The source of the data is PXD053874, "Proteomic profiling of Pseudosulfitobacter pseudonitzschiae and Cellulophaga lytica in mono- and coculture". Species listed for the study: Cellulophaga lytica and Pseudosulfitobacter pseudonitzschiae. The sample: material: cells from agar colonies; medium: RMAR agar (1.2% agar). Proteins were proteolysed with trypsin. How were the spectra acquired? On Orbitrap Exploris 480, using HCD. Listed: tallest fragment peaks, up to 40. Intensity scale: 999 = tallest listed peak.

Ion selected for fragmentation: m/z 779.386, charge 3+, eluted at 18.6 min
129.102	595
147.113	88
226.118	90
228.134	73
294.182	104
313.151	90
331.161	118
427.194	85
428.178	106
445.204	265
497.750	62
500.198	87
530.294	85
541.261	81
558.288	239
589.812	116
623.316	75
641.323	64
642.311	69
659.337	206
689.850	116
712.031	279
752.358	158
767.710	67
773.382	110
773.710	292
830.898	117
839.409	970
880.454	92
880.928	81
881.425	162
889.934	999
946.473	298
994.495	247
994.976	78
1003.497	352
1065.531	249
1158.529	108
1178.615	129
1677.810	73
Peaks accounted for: 147.113 -> y1, 294.182 -> y2, 623.316 -> y5, 752.358 -> y6, 880.454 -> y7, 994.495 -> y8, 497.750 -> y8(2+), 1065.531 -> y9, 1178.615 -> y10, 589.812 -> y10(2+), 689.850 -> y12(2+), 1677.810 -> y15, 839.409 -> y15(2+), 889.934 -> y16(2+), 946.473 -> y17(2+), 1003.497 -> y18(2+), 712.031 -> y19(3+), 331.161 -> b3, 445.204 -> b4, 558.288 -> b5, 659.337 -> b6, 1158.529 -> b11, 129.102 -> y1-H2O, 830.898 -> y15-NH3(2+), 880.928 -> y16-H2O(2+), 881.425 -> y16-NH3(2+), 994.976 -> y18-NH3(2+), 313.151 -> b3-H2O, 427.194 -> b4-H2O, 428.178 -> b4-NH3, 541.261 -> b5-NH3, 641.323 -> b6-H2O, 642.311 -> b6-NH3, 530.294 -> a5, 773.382 -> parent-H2O(3+), 773.710 -> parent-NH3(3+), 228.134 -> NI internal, 500.198 -> PSDAE internal
Putative peptide: SDKNITPSDAELANKENNTFK
ID confidence: confident, 99%
Could also be: n/a
Formula: C98H158N28O38; Monoisotopic mass: 2335.1292 Da; Cleavages seen: 14 of 20; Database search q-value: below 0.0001; From protein: Beta-agarase (Celly_0445, F0R9F8); Taxon: Cellulophaga lytica